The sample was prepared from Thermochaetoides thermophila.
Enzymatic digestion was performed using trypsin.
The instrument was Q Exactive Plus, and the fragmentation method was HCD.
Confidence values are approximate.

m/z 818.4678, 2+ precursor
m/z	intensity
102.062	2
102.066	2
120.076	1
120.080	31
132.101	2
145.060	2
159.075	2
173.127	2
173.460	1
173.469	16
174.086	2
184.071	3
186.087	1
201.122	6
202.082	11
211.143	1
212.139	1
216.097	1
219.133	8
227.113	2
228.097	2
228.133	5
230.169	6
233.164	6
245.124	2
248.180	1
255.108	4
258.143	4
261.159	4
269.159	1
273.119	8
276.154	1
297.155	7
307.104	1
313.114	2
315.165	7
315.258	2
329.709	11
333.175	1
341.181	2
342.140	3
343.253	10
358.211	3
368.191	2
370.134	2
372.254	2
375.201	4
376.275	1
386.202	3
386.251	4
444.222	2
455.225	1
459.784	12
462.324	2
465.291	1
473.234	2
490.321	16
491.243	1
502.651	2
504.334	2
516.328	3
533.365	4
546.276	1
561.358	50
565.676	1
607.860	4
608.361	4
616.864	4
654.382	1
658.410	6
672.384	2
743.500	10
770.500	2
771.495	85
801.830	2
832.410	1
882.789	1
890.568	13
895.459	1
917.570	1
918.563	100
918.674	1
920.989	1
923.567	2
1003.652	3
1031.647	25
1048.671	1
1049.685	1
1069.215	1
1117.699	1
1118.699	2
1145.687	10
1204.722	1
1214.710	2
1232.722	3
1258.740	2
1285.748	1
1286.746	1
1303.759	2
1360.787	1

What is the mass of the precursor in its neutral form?
The expression (m/z − 1.00728) × 2 evaluates to 1634.921 Da.

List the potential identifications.
[TMT6plex]-LFAPIFINSAGGSL
Reliability: 99%

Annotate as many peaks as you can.
918.56 b6
771.50 b5
561.36 b3
120.08 imm. F
1031.65 b7
490.32 b2
890.57 a6
202.08 internal NS
743.50 a5
1145.69 b8
343.25 b1
273.12 internal NSA
219.13 y2
315.17 y4-H2O
230.17 whole tag
658.41 b4
201.12 y2-H2O
233.16 internal IF-CO
228.13 internal IN
533.37 a3
255.11 internal NSA-H2O
258.14 y3-H2O
261.16 internal IF
375.20 internal FIN
386.20 y5-H2O
358.21 internal PIF
1232.72 b9
1003.65 a7
184.07 internal NS-H2O
315.26 a1
132.10 y1
1214.71 b9-H2O
174.09 internal NS-CO
145.06 internal GS
159.08 internal SA
462.32 a2
1303.76 b10
473.23 y6-H2O
1118.70 a8 isotope
1286.75 b10-H2O isotope
1204.72 a9
276.15 y3
186.09 internal AGG
491.24 y6
216.10 internal SAG
333.18 y4
1360.79 b11
211.14 internal PI
1117.70 a8
1285.75 b10-H2O